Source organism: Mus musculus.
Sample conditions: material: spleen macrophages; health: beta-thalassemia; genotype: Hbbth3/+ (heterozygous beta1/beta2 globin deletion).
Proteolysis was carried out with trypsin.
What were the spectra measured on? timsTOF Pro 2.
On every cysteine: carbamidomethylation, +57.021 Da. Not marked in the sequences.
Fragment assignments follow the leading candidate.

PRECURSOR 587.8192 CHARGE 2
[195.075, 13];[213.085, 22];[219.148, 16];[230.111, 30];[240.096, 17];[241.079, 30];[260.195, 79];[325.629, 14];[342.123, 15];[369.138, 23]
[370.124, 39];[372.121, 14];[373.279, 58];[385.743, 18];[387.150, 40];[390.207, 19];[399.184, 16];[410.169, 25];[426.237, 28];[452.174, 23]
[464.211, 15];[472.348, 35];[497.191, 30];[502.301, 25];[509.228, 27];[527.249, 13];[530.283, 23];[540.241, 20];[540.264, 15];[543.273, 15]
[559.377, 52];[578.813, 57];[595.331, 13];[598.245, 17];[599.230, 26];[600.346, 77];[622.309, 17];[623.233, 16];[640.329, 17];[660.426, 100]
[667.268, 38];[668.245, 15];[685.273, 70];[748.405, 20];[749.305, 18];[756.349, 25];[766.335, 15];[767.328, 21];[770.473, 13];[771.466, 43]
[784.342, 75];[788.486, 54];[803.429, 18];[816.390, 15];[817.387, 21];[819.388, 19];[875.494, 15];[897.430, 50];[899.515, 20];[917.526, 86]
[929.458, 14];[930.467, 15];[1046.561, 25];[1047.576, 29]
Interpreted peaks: {"y2+ +LK": 260.195, "y3+ +L": 373.279, "y4+ +V": 472.348, "y5+ +S": 559.377, "y6+ +T": 660.426, "y7+ +Q": 788.486, "y8+ +E": 917.526, "y9+ +E": 1046.561, "b3+ +QEE": 387.150, "y7-H2O+": 770.473, "y7-NH3+": 771.466, "y7-H2O++": 385.743, "y8-H2O+": 899.515, "b2-H2O+": 240.096, "b2-NH3+": 241.079, "b3-H2O+": 369.138, "b3-NH3+": 370.124, "b4-H2O+": 497.191, "b5-H2O+": 598.245, "b5-NH3+": 599.230, "b6-H2O+": 685.273, "b7-H2O+": 784.342, "b8-H2O+": 897.430, "a2+": 230.111, "precursor-H2O++": 578.813}
Assignment: QEEQTSVLLK (confident)
Elemental formula: C50H87N13O19; Calculated monoisotopic mass: 1173.6241 Da; Cleavages seen: 8 of 9; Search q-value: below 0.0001; Protein: Nesprin-1 (Syne1, Q6ZWR6); Position in protein: 7261-7270